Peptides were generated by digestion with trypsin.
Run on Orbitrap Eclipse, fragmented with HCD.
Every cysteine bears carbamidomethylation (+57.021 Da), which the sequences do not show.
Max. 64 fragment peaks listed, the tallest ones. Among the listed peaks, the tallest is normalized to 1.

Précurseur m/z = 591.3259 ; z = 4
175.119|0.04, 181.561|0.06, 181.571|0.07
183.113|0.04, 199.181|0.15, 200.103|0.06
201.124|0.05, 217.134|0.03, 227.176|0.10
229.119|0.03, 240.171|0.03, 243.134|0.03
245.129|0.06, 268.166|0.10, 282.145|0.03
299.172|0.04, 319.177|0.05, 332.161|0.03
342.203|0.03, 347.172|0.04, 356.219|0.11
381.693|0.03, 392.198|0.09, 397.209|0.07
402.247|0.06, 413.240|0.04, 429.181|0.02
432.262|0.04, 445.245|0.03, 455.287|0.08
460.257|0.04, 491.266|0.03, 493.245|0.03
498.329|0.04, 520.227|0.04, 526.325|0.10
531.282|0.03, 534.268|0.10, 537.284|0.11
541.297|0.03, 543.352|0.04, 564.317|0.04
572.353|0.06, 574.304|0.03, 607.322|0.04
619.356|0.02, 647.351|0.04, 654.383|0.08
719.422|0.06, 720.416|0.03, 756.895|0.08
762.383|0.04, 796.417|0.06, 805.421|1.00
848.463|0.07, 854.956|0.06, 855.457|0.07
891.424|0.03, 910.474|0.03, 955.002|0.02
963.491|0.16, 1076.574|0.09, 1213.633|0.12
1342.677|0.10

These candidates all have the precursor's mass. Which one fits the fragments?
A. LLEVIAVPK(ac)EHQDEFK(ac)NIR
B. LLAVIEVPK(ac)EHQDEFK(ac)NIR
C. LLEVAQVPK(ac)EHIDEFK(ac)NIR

LLEVAQVPK(ac)EHIDEFK(ac)NIR, listed as C. Match counts for b and y ions: 9 for A, 7 for B and 19 for C.

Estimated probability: 90%
Fragment matches:
y1 175.119
a2 199.181
internal-AQ 200.103
internal-EV-CO 201.124
b2 227.176
internal-EV 229.119
internal-PK(ac)-CO 240.171
internal-LE 243.134
internal-PK(ac) 268.166
internal-VAQ 299.172
internal-LEV 342.203
b3 356.219
internal-PK(ac)E 397.209
y3 402.247
internal-LEVA 413.240
b4 455.287
a5 498.329
b5 526.325
internal-PK(ac)EH 534.268
y12+++ 537.284
y4 572.353
y9++ 607.322
internal-PK(ac)EHI 647.351
b6 654.383
y5 719.422
y11++ 756.895
internal-PK(ac)EHID 762.383
y12-H2O++ 796.417
y12++ 805.421
y6 848.463
y13++ 854.956
y13++ M+1 855.457
y14-NH3++ 910.474
y7 963.491
y8 1076.574
y9 1213.633
y10 1342.677